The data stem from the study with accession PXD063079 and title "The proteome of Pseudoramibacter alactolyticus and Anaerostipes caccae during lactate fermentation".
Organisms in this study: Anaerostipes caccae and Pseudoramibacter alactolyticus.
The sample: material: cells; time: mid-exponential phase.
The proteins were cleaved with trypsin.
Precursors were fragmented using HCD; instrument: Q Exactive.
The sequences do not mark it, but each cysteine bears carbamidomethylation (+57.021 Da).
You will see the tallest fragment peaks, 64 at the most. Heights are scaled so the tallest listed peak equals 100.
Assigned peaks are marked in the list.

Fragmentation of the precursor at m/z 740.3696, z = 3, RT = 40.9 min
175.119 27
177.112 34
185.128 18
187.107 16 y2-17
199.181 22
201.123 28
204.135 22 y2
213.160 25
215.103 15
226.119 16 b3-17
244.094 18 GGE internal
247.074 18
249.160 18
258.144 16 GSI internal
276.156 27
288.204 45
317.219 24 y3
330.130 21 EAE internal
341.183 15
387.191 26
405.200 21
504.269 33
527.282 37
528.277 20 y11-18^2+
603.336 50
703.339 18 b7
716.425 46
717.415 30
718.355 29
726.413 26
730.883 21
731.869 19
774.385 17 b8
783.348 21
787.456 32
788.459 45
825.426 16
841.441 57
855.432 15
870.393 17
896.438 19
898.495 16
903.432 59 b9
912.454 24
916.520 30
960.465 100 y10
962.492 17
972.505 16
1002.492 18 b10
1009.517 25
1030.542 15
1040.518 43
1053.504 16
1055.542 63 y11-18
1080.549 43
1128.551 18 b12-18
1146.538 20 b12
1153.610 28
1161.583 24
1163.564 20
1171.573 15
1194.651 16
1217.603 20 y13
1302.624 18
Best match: GKGMSIEAEVGSIGGEEDGVIGK, highly likely
Share of listed intensity explained: 29%
Cleavages seen: 8 of 22
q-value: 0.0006
Organism: Anaerostipes caccae
Residues the ladder does not order: G1-E7, G11-S12, G14-V20, G22-K23
Looks chimeric with: KAINEGLDVDMDQAIVVEEK [z=3] - 276.156 [y2], 405.200 [y3], 504.269 [y4], 603.336 [y5], 716.425 [y6], 726.413 [b7], 787.456 [y7], 841.441 [b8], 1030.542 [y9], 1161.583 [y10]